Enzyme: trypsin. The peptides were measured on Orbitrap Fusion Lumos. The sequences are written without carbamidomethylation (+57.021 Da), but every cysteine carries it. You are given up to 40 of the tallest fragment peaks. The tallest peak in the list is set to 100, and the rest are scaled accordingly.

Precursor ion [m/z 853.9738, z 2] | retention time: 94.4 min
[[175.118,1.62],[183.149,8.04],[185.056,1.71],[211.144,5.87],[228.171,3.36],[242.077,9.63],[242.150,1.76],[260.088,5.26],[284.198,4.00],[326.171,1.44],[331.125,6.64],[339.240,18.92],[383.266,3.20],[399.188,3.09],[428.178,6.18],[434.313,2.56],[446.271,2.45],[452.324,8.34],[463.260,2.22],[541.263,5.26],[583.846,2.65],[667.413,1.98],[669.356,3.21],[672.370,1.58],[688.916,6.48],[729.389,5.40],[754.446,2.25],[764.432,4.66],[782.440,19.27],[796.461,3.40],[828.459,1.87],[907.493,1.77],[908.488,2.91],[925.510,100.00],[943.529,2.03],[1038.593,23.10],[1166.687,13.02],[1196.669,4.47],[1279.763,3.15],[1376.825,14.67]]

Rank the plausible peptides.
DSGAPIKIPVGPETLGR
Assignment confidence: almost certain

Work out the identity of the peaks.
y9	925.510
y10	1038.593
b8	782.440
internal-PIK	339.240
y13	1376.825
y11	1166.687
b3-H2O	242.077
internal-PIKI	452.324
internal-PI-CO	183.149
b4	331.125
y13++	688.916
b5	428.178
internal-PI	211.144
y7	729.389
b3	260.088
b6	541.263
b8-H2O	764.432
y16++	796.461
b7	669.356
y12	1279.763
y9-NH3	908.488
y11++	583.846
y4	446.271
a8	754.446
y9++	463.260
y8	828.459
y9-H2O	907.493
b2-H2O	185.056
y1	175.118
y6	672.370

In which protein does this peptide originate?
ATP synthase F(1) complex subunit beta, mitochondrial (ATP5F1B, P06576), residues 127 to 143.

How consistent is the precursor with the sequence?
The expected m/z is 853.9754, making the error -1.9 ppm.

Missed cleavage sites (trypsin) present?
1, C-terminal to K7.